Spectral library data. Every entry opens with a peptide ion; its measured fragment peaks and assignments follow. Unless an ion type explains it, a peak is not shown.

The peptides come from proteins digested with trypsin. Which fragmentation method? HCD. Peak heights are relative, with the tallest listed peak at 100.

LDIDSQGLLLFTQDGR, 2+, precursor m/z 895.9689
[175.1186:6] [y1]
[201.1232:20] [a2]
[203.0660:5] [internal DS]
[216.0982:6] [internal SQ]
[229.1180:40] [b2]
[232.1402:46] [y2]
[273.1192:4] [internal SQG]
[284.1965:6] [internal GLL]
[298.1402:4] [internal IDS-H2O]
[313.1138:6] [internal DSQ-H2O]
[316.1496:8] [internal IDS]
[331.1249:4] [internal DSQ]
[342.2009:6] [b3]
[344.1457:10] [internal DID]
[347.1674:13] [y3]
[388.1479:7] [internal DSQG]
[431.1786:8] [internal DIDS]
[457.2279:14] [b4]
[475.2268:15] [y4]
[544.2653:4] [b5]
[576.2731:51] [y5]
[654.3076:4] [b6-H2O]
[706.3209:4] [y6-NH3]
[711.3273:5] [b7-H2O]
[723.3418:84] [y6]
[729.3388:14] [b7]
[814.4321:5] [a8]
[824.4168:5] [b8-H2O]
[836.4254:91] [y7]
[842.4216:10] [b8]
[949.5090:82] [y8]
[955.5001:6] [b9]
[1062.5957:28] [y9]
[1119.6157:100] [y10]
[1229.6664:4] [y11-H2O]
[1230.6476:10] [y11-NH3]
[1247.6733:25] [y11]
[1317.6896:5] [y12-NH3]
[1334.7028:37] [y12]
[1449.7323:30] [y13]
Probability: 0.99

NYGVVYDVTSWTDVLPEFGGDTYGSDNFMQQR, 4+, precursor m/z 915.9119
[159.0920:34] [W immonium]
[175.1191:17] [y1]
[199.1082:18] [internal PE-CO]
[211.1444:14] [internal LP]
[217.0816:10] [internal TD]
[227.1029:49] [internal PE]
[250.1189:39] [a2]
[278.1137:44] [b2]
[303.1774:23] [y2]
[335.1350:46] [b3]
[374.1712:20] [internal PEF]
[377.1431:14] [internal DNF]
[406.2084:10] [a4]
[425.2402:17] [internal DVLP]
[431.2373:34] [y3]
[434.2040:35] [b4]
[533.2758:19] [b5]
[562.2769:54] [y4]
[603.2394:34] [internal PEFGGD]
[709.3467:26] [y5]
[811.3592:15] [b7]
[823.3890:40] [y6]
[893.4128:10] [b8-NH3]
[910.4269:16] [b8]
[938.4183:22] [y7]
[965.9088:12] [y17-H2O(2+)]
[966.4041:21] [y17-NH3(2+)]
[974.9110:72] [y17(2+)]
[1011.4707:14] [b9]
[1025.4449:31] [y8]
[1065.4493:14] [y9-NH3]
[1080.5060:11] [b10-H2O]
[1082.4697:100] [y9]
[1245.5295:43] [y10]
[1346.5740:26] [y11]
[1500.6660:19] [b13]
[1501.6689:22] [b13 isotope]
[1575.6426:24] [y14]
[1722.7201:19] [y15]
[1948.8235:10] [y17]
Probability: 0.99

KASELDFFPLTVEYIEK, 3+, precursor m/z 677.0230
[147.1126:12] [y1]
[173.1287:14] [internal TV-CO]
[183.1493:46] [internal PL-CO]
[197.1285:3] [internal LT-H2O]
[201.1234:10] [internal TV]
[211.1438:20] [internal PL]
[215.1388:4] [internal LT]
[229.1184:12] [internal LD]
[243.1340:4] [internal EL]
[258.1447:13] [y2-H2O]
[276.1542:16] [y2]
[293.1139:10] [internal EY]
[294.1808:13] [internal PLT-H2O]
[312.1923:12] [internal PLT]
[330.1655:21] [internal SEL]
[389.2404:12] [y3]
[392.1812:12] [internal VEY]
[406.1974:4] [internal EYI]
[411.2617:3] [internal PLTV]
[445.1946:8] [internal SELD]
[493.2294:14] [internal TVEY]
[518.2614:3] [b9(2+)]
[529.2968:11] [b5]
[537.2958:16] [y9-H2O(2+)]
[540.3066:12] [internal PLTVE]
[546.3033:19] [y9(2+)]
[552.3029:30] [y4]
[619.8418:4] [y10(2+)]
[626.3182:8] [b6-H2O]
[644.3243:61] [b6]
[663.3299:8] [y5-H2O]
[681.3456:34] [y5]
[763.3991:11] [a7]
[773.3879:11] [b7-H2O]
[780.4139:31] [y6]
[791.3934:100] [b7]
[863.4457:3] [y7-H2O]
[881.4617:91] [y7]
[910.4678:12] [a8]
[920.4479:8] [b8-H2O]
[938.4612:96] [b8]
[976.5317:9] [y8-H2O]
[994.5420:34] [y8]
[1073.5862:11] [y9-H2O]
[1091.6002:63] [y9]
Probability: 0.99

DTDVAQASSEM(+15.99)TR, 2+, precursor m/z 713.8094
[143.1176:2] [internal VA-CO]
[171.1121:3] [internal VA]
[175.1181:8] [y1]
[187.1075:13] [internal DV-CO]
[189.0862:10] [a2]
[199.0708:36] [b2-H2O]
[200.1022:7] [internal AQ]
[215.1016:9] [internal DV]
[217.0814:17] [b2]
[259.1387:2] [y2-NH3]
[271.1397:2] [internal AQA]
[276.1666:2] [y2]
[286.1394:3] [internal DVA]
[314.0969:63] [b3-H2O]
[316.1505:4] [internal TDV]
[332.1079:100] [b3]
[359.2052:3] [y3-CH4SO]
[413.1651:4] [b4-H2O]
[414.1983:2] [internal DVAQ]
[423.1996:3] [y3]
[431.1769:26] [b4]
[454.1987:4] [y8-H2O(2+)]
[484.2040:3] [b5-H2O]
[502.2151:16] [b5]
[552.2454:11] [y4]
[575.2774:12] [y5-CH4SO]
[630.2758:3] [b6]
[639.2740:16] [y5]
[662.3079:35] [y6-CH4SO]
[701.3148:3] [b7]
[726.3066:44] [y6]
[733.3452:45] [y7-CH4SO]
[797.3431:58] [y7]
[861.4019:41] [y8-CH4SO]
[908.3823:7] [y8-NH3]
[925.4009:41] [y8]
[932.4418:70] [y9-CH4SO]
[979.4206:3] [y9-NH3]
[980.4249:3] [y9-NH3 isotope]
[996.4391:64] [y9]
Probability: 0.99